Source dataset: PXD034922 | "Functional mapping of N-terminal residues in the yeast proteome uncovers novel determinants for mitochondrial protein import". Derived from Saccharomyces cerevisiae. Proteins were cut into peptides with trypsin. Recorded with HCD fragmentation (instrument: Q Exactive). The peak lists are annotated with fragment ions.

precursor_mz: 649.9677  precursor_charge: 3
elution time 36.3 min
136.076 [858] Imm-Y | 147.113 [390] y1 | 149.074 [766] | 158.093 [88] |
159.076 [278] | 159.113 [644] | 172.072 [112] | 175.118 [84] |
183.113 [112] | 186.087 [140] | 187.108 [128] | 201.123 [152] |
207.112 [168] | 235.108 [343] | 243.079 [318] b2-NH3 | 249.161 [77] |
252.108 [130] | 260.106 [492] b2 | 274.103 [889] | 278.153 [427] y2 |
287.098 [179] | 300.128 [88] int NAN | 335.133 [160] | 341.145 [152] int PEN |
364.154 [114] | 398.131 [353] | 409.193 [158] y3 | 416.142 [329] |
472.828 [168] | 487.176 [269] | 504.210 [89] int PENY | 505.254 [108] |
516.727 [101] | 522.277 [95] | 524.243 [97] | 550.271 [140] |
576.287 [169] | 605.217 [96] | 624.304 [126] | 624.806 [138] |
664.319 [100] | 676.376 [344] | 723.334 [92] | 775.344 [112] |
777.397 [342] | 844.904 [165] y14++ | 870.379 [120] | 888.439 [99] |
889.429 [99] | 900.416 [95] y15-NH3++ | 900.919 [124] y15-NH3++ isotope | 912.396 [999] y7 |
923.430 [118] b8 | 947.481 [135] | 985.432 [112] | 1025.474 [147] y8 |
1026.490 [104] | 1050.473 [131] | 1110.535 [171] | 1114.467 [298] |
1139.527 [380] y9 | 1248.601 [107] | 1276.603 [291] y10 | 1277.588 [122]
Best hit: MQNANLHNLPENYMMK, probability 0.99
Mods: none
Chemical formula: C82H130N24O25S3
Monoisotopic mass: 1946.8801 Da
Error: +0.6 ppm
Intensity explained: 36%
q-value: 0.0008
Termini: one end was not made by the enzyme
Residues the ladder does not order: M1-Q2, N3-L6, P10-Y13